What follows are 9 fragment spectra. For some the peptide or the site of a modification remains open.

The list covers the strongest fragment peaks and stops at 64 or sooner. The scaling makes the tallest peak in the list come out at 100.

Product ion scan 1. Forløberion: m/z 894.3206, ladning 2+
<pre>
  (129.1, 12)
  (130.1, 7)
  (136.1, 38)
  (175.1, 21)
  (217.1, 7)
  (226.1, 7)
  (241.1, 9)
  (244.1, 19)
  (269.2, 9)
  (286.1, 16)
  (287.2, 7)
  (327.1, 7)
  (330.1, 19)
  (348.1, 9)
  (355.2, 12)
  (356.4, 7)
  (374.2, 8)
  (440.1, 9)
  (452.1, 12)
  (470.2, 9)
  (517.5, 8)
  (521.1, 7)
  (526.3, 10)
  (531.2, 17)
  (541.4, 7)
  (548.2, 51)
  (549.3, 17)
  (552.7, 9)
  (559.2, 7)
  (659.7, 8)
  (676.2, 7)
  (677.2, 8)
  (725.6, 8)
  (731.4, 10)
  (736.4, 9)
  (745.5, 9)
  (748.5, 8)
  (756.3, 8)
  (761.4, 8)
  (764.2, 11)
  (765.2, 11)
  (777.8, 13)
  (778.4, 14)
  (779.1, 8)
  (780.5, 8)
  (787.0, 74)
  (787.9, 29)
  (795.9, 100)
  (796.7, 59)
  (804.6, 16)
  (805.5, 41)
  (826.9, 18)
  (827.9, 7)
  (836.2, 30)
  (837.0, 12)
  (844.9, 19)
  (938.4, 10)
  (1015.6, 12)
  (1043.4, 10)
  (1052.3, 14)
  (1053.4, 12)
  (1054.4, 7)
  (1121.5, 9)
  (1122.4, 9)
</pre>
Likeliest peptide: no reliable match

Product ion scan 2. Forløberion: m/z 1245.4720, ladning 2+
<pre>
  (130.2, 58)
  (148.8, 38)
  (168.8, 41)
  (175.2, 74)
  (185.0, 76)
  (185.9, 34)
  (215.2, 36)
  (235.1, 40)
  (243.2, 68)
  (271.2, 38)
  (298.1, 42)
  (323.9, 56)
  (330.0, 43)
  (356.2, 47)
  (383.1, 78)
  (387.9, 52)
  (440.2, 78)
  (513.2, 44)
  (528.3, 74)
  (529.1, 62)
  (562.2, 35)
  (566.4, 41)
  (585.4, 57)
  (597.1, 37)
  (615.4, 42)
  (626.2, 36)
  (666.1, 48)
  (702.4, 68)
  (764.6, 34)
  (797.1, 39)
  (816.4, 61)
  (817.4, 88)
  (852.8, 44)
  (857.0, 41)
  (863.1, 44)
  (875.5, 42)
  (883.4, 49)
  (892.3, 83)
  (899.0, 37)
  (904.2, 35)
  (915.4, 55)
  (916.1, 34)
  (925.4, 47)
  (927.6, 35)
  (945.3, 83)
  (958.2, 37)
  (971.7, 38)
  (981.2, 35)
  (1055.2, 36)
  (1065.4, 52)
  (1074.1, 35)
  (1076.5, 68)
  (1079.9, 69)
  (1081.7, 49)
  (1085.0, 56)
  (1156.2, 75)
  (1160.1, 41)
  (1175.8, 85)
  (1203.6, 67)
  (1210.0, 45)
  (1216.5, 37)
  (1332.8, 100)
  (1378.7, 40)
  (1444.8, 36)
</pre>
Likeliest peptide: FSFLAS(ph)DT(ph)EEEEENSSAGPGAR
Confidence: 0.50
Competing matches: FS(ph)FLAS(ph)DTEEEEENSSAGPGAR 0.35; FS(ph)FLASDT(ph)EEEEENSSAGPGAR 0.10
The fragments leave the site open.
Identified fragments for the first candidate: 175.2 = y1 | 528.3 = y6 | 615.4 = y7 | 702.4 = y8 | 816.4 = y9 | 1203.6 = y12 | 1332.8 = y13 | 235.1 = b2 | 566.4 = b5

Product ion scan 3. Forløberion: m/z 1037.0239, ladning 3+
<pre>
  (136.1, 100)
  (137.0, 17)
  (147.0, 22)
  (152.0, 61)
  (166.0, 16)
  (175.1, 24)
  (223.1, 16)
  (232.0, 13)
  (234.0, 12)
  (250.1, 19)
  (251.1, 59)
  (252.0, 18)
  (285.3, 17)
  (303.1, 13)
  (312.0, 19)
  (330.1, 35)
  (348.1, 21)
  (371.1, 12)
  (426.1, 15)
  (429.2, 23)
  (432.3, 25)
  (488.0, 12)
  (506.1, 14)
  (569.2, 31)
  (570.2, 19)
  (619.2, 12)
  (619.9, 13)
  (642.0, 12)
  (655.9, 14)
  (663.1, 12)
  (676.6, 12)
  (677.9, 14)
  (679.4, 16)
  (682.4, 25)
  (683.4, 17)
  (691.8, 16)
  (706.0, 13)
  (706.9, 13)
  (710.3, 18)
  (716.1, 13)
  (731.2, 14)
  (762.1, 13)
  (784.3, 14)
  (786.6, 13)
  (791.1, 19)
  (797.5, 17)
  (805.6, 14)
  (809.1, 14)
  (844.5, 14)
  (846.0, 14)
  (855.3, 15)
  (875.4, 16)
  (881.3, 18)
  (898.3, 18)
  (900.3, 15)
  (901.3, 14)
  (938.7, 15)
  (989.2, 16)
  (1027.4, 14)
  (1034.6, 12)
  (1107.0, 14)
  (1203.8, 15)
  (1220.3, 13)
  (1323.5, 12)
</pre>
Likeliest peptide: LHNENAEMDS(ph)DS(ph)SS(ph)S(ph)GTETDLHGSLR
Confidence: 0.10
Competing matches: LHNENAEMDS(ph)DSS(ph)S(ph)S(ph)GTETDLHGSLR 0.10; LHNENAEMDS(ph)DS(ph)SS(ph)SGT(ph)ETDLHGSLR 0.10; LHNENAEMDS(ph)DS(ph)S(ph)SS(ph)GTETDLHGSLR 0.10; other 0.60
The fragments leave the site open.
Identified fragments for the first candidate: 175.1 = y1 | 432.3 = y4 | 569.2 = y5 | 285.3 = y5++ | 682.4 = y6 | 797.5 = y7 | 898.3 = y8 | 1027.4 = y9 | 251.1 = b2 | 679.4 = b6 | 348.1 = b3-NH3 | 619.9 = b11-H3PO4++

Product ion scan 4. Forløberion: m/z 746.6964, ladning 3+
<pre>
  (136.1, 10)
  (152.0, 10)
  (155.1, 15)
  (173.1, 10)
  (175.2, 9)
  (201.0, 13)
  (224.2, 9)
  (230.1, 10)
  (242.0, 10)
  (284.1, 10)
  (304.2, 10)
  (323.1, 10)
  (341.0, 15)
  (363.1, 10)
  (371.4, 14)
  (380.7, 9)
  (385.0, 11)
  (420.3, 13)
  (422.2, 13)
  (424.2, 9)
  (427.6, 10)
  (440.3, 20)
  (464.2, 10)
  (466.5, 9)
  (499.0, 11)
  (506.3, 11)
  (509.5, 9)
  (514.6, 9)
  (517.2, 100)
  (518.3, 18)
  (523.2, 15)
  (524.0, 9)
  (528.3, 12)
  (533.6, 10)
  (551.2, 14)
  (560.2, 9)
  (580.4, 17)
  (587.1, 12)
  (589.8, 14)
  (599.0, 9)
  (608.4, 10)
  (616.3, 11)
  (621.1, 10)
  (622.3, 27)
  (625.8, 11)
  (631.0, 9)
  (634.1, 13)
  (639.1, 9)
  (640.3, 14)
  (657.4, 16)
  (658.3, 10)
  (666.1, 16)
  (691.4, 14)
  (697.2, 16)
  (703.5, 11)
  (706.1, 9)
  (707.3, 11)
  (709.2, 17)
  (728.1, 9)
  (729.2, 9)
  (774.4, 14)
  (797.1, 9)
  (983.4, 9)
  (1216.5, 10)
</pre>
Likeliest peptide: no reliable match

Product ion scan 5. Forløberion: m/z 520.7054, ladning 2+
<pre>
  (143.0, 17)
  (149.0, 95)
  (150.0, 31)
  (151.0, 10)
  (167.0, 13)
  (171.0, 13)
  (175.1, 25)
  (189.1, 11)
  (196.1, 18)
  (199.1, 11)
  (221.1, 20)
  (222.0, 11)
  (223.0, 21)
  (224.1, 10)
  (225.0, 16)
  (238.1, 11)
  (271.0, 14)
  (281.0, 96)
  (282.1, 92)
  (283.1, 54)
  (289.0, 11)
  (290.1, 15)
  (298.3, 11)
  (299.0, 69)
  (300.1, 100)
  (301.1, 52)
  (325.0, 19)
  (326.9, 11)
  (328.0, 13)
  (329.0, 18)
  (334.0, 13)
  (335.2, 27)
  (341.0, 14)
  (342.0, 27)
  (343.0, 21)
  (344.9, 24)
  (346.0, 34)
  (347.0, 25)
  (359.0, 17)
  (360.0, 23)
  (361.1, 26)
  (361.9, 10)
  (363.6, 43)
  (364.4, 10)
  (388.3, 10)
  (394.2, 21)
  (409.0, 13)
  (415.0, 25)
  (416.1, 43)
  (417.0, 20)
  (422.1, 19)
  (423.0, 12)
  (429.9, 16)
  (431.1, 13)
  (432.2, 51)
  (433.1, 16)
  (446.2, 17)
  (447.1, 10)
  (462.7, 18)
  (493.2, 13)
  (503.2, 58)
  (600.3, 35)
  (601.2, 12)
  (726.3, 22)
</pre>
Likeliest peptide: ESGS(ph)PAAADR
Confidence: 0.90
Competing matches: ES(ph)GSPAAADR 0.05
The fragments leave the site open.
Modified residues: phosphorylation on S4
Molecular formula: C37H62N13O20P
Residues the ladder does not order: E1-S4
Identified fragments for the first candidate: 175.1 = y1 | 290.1 = y2 | 361.1 = y3 | 432.2 = y4 | 503.2 = y5 | 600.3 = y6 | 726.3 = y8-H3PO4 | 363.6 = y8-H3PO4++ | 199.1 = b2-H2O | 189.1 = a2 | 433.1 = y4 isotope | 601.2 = y6 isotope

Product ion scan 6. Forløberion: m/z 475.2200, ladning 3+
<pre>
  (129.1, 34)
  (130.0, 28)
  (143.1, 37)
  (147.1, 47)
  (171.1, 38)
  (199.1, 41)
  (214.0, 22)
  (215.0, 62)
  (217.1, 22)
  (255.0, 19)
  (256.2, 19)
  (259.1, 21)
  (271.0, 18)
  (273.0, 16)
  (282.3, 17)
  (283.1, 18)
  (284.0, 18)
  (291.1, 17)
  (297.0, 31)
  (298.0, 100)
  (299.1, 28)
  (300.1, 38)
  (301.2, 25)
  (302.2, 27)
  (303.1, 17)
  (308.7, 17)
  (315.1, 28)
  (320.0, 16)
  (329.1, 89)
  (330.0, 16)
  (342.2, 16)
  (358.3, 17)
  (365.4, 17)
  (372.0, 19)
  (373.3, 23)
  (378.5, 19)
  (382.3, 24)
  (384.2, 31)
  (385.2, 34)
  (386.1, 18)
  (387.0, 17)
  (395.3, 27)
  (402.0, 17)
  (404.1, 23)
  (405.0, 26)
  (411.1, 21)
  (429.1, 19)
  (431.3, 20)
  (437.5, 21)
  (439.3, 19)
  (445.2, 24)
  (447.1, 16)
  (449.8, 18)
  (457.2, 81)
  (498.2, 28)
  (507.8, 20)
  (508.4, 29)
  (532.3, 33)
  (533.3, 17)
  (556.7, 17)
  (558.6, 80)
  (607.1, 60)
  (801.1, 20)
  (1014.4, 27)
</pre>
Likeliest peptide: LPTSEEERS(ph)PAK
Confidence: 0.95
Modified residues: phosphorylation on S9
Molecular formula: C56H95N16O25P
Residues the ladder does not order: L1-T3, S4-E6, E7-S9, P10-A11
Identified fragments: 147.1 = y1 | 315.1 = y3 | 556.7 = y9++ | 329.1 = b6++ | 129.1 = y1-H2O | 507.8 = y9-H3PO4++ | 558.6 = y10-H3PO4++ | 384.2 = y6++ or y4-H3PO4 | 607.1 = y10++ or y11-H3PO4++

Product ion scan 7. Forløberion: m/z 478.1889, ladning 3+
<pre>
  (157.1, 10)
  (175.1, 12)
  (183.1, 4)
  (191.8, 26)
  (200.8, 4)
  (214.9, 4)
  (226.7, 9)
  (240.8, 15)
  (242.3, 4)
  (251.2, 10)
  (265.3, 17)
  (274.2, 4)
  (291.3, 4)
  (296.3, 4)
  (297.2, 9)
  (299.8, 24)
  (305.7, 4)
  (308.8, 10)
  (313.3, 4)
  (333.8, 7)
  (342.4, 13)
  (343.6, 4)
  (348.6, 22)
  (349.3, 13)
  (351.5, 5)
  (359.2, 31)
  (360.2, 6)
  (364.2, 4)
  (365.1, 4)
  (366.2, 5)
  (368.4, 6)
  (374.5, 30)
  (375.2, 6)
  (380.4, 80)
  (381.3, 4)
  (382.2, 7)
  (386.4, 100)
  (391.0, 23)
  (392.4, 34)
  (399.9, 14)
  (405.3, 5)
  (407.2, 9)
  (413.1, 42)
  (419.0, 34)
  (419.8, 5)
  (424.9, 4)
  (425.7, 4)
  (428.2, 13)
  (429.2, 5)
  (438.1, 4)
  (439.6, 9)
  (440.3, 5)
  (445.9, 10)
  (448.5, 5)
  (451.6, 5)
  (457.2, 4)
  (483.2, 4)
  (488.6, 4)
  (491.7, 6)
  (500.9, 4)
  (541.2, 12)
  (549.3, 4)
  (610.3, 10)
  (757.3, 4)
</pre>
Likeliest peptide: RRS(ph)FS(ph)IS(ph)PSR
Confidence: 0.95
Modified residues: phosphorylation on S3, phosphorylation on S5 and phosphorylation on S7
Molecular formula: C50H88N19O24P3
Residues the ladder does not order: F4-S7, P8-S9
Identified fragments: 175.1 = y1 | 359.2 = y3 | 313.3 = b2 | 240.8 = b3++ | 541.2 = y5-H3PO4 | 382.2 = b3-H3PO4 | 191.8 = b3-H3PO4++ | 610.3 = b4-NH3 | 265.3 = b4-H3PO4++ | 348.6 = b5-H3PO4++ | 405.3 = b6-H3PO4++ | 157.1 = y1-H2O or b2++ | 428.2 = y4-H3PO4 or y7-H3PO4++ | 360.2 = y3 isotope

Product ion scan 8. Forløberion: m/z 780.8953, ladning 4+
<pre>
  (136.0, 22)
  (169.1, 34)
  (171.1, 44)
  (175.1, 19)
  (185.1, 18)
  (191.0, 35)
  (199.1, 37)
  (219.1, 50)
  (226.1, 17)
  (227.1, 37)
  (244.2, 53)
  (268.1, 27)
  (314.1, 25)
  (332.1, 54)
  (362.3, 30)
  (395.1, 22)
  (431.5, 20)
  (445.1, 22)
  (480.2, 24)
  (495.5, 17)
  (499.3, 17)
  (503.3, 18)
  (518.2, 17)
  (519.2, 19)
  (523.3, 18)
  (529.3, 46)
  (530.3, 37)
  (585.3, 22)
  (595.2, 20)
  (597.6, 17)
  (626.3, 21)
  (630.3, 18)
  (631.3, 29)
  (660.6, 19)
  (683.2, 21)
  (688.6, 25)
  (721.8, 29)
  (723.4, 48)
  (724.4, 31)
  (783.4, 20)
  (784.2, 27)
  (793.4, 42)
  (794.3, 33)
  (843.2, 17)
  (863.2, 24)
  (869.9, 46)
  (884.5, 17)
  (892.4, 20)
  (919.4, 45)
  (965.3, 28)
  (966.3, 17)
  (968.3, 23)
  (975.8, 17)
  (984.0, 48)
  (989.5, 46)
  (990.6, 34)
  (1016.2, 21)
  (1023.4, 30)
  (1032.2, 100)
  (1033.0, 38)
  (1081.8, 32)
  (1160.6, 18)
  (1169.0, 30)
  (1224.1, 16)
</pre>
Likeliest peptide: SMIILQDSAPEVGDVPRPAPAAT(ph)PPERPK at M+1
Confidence: 0.95
Modified residues: phosphorylation on T23
Molecular formula: C133H220N37O45PS
Residues the ladder does not order: S1-M2, L5-E11, V12-A19, P20-T23, E26-R27, P28-K29
Identified fragments: 244.2 = y2 | 529.3 = y4 | 626.3 = y5 | 723.4 = y6 | 362.3 = y6++ | 968.3 = y18++ | 892.4 = y25+++ | 219.1 = b2 | 332.1 = b3 | 989.5 = b19++ | 226.1 = y2-H2O | 227.1 = y2-NH3 | 191.0 = a2 | 314.1 = b3-H2O or y5++ | 1032.2 = y20-H3PO4++ or y19++

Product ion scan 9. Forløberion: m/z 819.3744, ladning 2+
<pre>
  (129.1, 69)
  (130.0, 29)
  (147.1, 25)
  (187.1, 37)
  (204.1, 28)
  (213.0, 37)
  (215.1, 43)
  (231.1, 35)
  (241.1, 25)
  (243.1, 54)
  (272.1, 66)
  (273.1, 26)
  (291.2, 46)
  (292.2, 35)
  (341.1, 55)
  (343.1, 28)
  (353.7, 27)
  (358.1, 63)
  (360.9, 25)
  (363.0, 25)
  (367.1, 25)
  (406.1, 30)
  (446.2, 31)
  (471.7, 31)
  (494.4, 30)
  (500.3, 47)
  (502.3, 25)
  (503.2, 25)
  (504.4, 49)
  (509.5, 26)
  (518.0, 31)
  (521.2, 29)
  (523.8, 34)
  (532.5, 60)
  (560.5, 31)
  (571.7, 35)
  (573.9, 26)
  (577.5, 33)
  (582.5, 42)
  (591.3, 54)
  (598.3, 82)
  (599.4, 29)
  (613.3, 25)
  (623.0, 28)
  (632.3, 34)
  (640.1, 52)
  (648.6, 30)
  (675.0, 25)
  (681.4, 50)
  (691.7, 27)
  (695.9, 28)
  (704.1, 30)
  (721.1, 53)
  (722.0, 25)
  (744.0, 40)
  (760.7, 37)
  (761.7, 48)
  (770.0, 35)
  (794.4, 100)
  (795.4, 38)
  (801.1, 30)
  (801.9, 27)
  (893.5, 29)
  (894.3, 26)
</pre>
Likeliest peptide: EEGSDEVLT(ph)PTKPR
Confidence: 0.98
Modified residues: phosphorylation on T9
Molecular formula: C65H109N18O29P
Residues the ladder does not order: E1-D5, E6-T9, P10-K12, P13-R14
Identified fragments: 272.1 = y2 | 598.3 = y5 | 518.0 = b5 | 681.4 = y6-H3PO4 | 794.4 = y7-H3PO4 | 893.5 = y8-H3PO4 | 241.1 = b2-H2O | 231.1 = a2 | 599.4 = y5 isotope | 795.4 = y7-H3PO4 isotope

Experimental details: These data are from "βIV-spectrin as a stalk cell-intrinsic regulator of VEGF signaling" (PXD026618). The sample was obtained from Mus musculus. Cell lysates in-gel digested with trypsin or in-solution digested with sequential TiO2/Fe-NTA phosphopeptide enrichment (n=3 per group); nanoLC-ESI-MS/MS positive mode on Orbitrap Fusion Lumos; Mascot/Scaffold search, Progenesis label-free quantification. MS used: Orbitrap Fusion Lumos. Fragment masses are of low resolution, good to about 0.5 m/z.